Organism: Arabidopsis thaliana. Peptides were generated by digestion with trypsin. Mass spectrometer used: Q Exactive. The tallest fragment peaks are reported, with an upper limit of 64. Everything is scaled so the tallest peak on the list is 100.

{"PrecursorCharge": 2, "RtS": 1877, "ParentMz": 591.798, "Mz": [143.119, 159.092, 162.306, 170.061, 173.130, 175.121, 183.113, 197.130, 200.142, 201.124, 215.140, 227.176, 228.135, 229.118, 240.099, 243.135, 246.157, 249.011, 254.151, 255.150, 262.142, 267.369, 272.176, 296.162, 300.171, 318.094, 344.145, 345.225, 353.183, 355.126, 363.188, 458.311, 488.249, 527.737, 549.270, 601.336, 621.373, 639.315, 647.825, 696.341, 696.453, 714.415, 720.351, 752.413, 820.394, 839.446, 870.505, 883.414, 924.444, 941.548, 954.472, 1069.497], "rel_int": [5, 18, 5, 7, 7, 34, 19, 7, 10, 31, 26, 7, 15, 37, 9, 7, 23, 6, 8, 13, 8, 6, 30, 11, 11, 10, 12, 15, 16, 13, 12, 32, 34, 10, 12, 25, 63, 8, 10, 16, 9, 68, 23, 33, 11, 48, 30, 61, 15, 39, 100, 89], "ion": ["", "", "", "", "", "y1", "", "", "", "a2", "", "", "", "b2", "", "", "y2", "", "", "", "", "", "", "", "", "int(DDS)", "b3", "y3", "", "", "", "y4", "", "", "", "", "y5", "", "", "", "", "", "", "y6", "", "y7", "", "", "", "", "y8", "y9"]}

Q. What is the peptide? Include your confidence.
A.
1. LDDSMYLVAR 0.90

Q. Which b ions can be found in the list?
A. b2 and b3.

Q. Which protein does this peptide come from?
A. Eukaryotic translation initiation factor 3 subunit D (At5g44320, Q9FKV6), residues 381 to 390 (shared; other genes: 1).